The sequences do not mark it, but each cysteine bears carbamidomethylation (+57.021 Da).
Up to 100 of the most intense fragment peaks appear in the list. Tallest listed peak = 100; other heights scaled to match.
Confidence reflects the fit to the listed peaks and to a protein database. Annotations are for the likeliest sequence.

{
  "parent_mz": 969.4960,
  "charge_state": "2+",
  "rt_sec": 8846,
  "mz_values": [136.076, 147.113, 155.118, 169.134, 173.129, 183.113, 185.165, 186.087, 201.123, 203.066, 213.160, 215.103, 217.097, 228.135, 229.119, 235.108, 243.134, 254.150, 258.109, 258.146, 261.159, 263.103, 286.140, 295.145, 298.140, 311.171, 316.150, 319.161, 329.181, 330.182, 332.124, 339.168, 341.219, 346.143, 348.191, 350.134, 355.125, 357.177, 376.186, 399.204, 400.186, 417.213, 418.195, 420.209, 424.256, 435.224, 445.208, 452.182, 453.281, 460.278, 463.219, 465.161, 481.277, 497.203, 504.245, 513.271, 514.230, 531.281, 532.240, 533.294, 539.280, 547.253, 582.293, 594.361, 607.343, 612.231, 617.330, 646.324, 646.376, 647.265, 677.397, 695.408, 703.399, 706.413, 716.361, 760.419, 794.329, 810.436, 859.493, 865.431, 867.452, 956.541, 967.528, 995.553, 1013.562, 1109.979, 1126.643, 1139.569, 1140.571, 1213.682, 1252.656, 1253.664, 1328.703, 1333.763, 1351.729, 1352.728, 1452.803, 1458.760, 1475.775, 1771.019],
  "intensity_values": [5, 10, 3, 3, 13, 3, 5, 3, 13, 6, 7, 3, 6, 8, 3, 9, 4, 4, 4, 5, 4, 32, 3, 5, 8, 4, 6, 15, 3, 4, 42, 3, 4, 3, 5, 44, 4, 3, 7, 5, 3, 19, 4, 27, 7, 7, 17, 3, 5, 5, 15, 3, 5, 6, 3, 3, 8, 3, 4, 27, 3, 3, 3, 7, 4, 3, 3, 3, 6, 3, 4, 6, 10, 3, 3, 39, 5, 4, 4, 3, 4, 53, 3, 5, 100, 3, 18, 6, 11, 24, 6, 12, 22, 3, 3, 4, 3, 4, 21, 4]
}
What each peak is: 147.113: y(1) | 173.129: internal-SI-CO | 183.113: internal-SI-H2O | 201.123: internal-SI | 203.066: internal-DS | 235.108: a(2) | 254.150: internal-GPV | 258.146: internal-SLG | 261.159: internal-IF | 263.103: b(2) | 298.140: internal-DSI-H2O | 311.171: internal-GPVG | 316.150: internal-DSI | 319.161: y(3) | 330.182: internal-SIF-H2O | 332.124: b(3)-H2O | 341.219: internal-GGIL | 348.191: internal-SIF | 350.134: b(3) | 376.186: internal-IFD | 420.209: y(4) | 424.256: internal-PVGGI | 435.224: a(4) | 445.208: b(4)-H2O | 463.219: b(4) | 533.294: y(5) | 607.343: y(13)++ | 646.376: y(6) | 703.399: y(7) | 760.419: y(8) | 794.329: b(7)-H2O | 859.493: y(9) | 956.541: y(10) | 995.553: y(11)-H2O | 1013.562: y(11) | 1126.643: y(12) | 1213.682: y(13) | 1328.703: y(14) | 1458.760: y(15)-NH3 | 1475.775: y(15)
Peptide: FDSIFDSLGPVGGILTGDK
Match probability: 99%
Modifications: none
Molecular formula: C88H136N20O29
Monoisotopic mass: 1936.9782 Da
Error: -0.4 ppm
Cleavages seen: 16 of 18
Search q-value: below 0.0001
Precursor neutral mass: 1936.977 Da
Probably mixed in: LNAGEVVIGDGGFVFALEK (2+), giving 228.135: b(2) | 460.278: y(4) | 706.413: y(6) | 967.528: y(9) | 1139.569: y(11) | 1252.656: y(12) | 1351.729: y(13)

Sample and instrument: The sample material stems from Dicentrarchus labrax. Experimental condition: material: liver; time: 85 days of feeding. The protease here was trypsin. These spectra were measured on Q Exactive.